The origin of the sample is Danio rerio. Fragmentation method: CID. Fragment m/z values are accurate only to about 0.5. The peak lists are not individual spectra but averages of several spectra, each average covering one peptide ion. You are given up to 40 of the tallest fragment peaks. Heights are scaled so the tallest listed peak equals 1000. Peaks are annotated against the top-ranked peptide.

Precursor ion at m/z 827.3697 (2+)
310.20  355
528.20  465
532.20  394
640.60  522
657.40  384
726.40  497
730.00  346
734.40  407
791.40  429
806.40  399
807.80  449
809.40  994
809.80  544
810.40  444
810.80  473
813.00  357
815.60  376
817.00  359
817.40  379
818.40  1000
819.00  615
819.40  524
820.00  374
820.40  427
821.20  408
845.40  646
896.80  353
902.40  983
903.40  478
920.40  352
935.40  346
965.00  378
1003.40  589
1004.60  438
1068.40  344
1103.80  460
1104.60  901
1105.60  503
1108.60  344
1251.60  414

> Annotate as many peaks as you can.
310.20	y2
528.20	y4
657.40	y5
845.40	y7
902.40	y8
1003.40	y9
1104.60	y10
1251.60	y11
726.40	y13(2+)
809.40	b8
734.40	b7-H2O
791.40	b8-H2O
818.40	prec-H2O(2+)
903.40	y8+i
1004.60	y9+i
1105.60	y10+i

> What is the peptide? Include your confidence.
1) AMLSFTTGGMESMYK, 99%

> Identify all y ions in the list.
y2, y4, y5, y7, y8, y9, y10, y11 and y13.

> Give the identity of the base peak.
The m/z 818.40 peak is prec-H2O(2+), meaning the whole peptide after loss of water.